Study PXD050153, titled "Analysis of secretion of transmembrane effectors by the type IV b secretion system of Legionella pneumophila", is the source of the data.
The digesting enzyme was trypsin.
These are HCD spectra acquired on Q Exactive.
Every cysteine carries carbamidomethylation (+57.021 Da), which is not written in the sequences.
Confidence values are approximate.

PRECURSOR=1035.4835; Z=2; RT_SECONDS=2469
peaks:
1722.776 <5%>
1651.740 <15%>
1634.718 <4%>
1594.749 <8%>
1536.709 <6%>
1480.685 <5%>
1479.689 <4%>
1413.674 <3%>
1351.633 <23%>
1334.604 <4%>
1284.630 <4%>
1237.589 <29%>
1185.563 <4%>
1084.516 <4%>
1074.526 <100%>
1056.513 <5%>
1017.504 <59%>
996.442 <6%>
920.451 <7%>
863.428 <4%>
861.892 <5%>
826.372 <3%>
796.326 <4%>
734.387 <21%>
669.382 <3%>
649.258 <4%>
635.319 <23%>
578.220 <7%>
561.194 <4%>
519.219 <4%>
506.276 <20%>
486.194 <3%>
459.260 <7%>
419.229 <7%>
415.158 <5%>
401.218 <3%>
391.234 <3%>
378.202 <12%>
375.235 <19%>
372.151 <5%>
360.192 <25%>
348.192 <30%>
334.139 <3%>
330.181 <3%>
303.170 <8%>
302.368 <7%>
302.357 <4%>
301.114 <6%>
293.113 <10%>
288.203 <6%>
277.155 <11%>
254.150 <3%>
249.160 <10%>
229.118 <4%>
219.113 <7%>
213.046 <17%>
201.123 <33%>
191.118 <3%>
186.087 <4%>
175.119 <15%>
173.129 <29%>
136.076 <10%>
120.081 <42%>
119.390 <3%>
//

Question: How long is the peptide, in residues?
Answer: The peptide is 19 residues long.

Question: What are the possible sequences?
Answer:
1. SLFAN(deam)GQNYGPGEVEMSLR	98%

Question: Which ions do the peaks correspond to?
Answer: y1 = 175.12; y2 = 288.20; y3 = 375.24; y4 = 506.28; y5 = 635.32; y6 = 734.39; y7 = 863.43; y8 = 920.45; y9 = 1017.50; y10 = 1074.53; y11 = 1237.59; y12 = 1351.63; y13 = 1479.69; y14 = 1536.71; y15 = 1651.74; y15(2+) = 826.37; y16 = 1722.78; y16(2+) = 861.89; b2 = 201.12; b3 = 348.19; b4 = 419.23; b9 = 996.44; y10-H2O = 1056.51; y12-NH3 = 1334.60; y15-NH3 = 1634.72; b3-H2O = 330.18; b4-H2O = 401.22; a2 = 173.13; a4 = 391.23; internal GQ = 186.09; internal FA-CO = 191.12; internal FA = 219.11; internal EV = 229.12; internal N(deam)GQ = 301.11; internal FAN(deam) = 334.14; internal AN(deam)GQ = 372.15; internal N(deam)GQN = 415.16; imm F = 120.08; imm Y = 136.08; y13+i = 1480.69

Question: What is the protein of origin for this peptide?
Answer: DUF945 domain-containing protein (JBK99_07375, A0A4V4P5E0), residues 286 to 304; the same sequence is also encoded elsewhere (other genes: 6).